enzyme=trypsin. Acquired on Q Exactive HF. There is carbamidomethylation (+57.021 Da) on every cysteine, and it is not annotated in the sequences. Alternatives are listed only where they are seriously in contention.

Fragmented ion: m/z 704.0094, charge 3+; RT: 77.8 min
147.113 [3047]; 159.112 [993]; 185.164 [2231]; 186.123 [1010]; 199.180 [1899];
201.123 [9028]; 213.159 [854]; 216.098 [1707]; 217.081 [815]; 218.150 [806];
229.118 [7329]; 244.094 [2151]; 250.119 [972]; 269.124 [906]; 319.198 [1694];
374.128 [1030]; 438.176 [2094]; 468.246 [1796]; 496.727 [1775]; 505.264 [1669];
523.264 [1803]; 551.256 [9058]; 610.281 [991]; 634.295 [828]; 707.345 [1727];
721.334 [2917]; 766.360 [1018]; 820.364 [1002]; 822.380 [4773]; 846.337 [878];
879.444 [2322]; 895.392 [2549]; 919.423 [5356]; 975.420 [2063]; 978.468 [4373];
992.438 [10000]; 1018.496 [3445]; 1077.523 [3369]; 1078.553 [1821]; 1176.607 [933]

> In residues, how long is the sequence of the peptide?
It contains 20 residues.

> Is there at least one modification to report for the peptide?
No, none.

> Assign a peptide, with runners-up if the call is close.
VEFDEEGKVVGVTSEGETAK - very high

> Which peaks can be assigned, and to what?
y1: 147.113
y2: 218.150
y3: 319.198
y5: 505.264
y6: 634.295
y7: 721.334
y8: 822.380
y10: 978.468
y11: 1077.523
y12: 1176.607
b2: 229.118
a2: 201.123

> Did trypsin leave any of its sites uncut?
1, C-terminal to K8.

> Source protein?
Guanosine nucleotide diphosphate dissociation inhibitor (LOC100784639, I1KSQ0), residues 258 to 277; number of other genes with the same peptide: 2.